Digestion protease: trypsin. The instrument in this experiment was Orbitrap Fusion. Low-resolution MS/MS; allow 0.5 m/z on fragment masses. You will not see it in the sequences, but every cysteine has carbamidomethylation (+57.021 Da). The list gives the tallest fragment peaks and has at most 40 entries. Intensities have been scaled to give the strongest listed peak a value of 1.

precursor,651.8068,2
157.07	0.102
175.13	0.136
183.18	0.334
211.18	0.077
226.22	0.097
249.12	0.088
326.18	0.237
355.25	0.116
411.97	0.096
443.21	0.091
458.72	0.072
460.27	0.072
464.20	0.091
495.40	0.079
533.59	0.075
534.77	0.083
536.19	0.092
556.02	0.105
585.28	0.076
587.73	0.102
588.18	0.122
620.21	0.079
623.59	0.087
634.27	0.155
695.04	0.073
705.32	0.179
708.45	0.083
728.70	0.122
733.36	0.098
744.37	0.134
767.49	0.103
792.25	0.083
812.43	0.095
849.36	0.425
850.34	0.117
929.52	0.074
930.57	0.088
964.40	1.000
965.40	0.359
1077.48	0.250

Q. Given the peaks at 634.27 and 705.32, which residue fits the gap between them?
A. Difference 71.05, in line with alanine (A) (residue mass 71.04).

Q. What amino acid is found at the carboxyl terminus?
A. Arginine, symbol R.

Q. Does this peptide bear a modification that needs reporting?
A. Negative.

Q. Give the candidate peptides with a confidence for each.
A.
  GAPIDGSAWESGR [confident]

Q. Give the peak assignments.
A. y1 175.13, y5 634.27, y6 705.32, y7 792.25, y8 849.36, y9 964.40, y10 1077.48, y11++ 587.73, y12++ 623.59, b3 226.22, y1-H2O 157.07, y8 13C 850.34, y9 13C 965.40

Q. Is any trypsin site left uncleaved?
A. No.